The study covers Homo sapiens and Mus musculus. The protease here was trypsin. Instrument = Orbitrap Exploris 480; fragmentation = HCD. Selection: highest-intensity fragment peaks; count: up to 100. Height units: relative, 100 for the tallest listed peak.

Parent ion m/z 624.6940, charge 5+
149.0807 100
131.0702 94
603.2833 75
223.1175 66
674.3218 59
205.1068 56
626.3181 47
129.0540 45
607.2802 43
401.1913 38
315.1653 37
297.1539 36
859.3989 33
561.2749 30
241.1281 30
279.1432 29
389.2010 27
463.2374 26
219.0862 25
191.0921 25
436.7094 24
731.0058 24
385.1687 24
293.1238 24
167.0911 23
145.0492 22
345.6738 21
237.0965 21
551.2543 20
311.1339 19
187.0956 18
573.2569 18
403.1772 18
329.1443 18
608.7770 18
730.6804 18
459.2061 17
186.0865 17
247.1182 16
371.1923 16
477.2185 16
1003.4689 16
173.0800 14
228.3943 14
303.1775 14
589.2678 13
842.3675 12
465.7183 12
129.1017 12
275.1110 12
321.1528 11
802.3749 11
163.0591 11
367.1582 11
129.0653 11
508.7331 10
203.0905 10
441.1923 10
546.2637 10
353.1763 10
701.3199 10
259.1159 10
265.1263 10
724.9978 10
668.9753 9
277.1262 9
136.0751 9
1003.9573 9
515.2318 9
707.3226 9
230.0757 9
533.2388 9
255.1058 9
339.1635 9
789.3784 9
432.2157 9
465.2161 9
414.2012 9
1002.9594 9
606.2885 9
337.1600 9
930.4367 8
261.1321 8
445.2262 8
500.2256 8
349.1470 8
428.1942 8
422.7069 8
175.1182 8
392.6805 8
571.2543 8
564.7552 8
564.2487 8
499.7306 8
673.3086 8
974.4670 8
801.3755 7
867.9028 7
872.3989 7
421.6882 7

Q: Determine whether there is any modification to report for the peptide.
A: No modification to report.

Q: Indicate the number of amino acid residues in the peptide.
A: Residues: 33.

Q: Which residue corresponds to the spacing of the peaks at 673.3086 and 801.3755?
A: The difference is 128.0669, which corresponds to glutamine (Q), residue mass 128.0586.

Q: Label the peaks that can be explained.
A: {"y1+ +R": 175.1182, "y3+ +AG": 303.1775, "y4+ +E": 432.2157, "y5+ +N": 546.2637, "y6+ +G": 603.2833, "y7+ +A": 674.3218, "y8+ +Q": 802.3749, "y9+ +G": 859.3989, "y10+ +A": 930.4367, "y10++": 465.7183, "y23+++": 731.0058, "b6+++": 187.0956, "b7+ +N": 673.3086, "b7++": 337.1600, "b8+ +Q": 801.3755, "b8++": 401.1913, "b9+ +A": 872.3989, "b9++": 436.7094, "b10++ +G": 465.2161, "b11++ +S": 508.7331, "b12++ +E": 573.2569, "b13++ +A": 608.7770, "b21++": 1002.9594, "b21+++": 668.9753, "b23+++ +NA": 730.6804, "y5-NH3++": 265.1263, "y9-NH3+": 842.3675, "y9-NH3++": 421.6882, "b8-NH3++": 392.6805, "b9-NH3++": 428.1942, "b11-H2O++": 499.7306, "b11-NH3++": 500.2256, "b12-H2O++": 564.2487, "b12-NH3++": 564.7552, "a2+": 129.1017, "internal VDN": 329.1443, "b21++ M+1": 1003.4689}

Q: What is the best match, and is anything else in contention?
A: GVHHGANQAGSEAGKFGQGVDNAAGQAGNEAGR [0.99]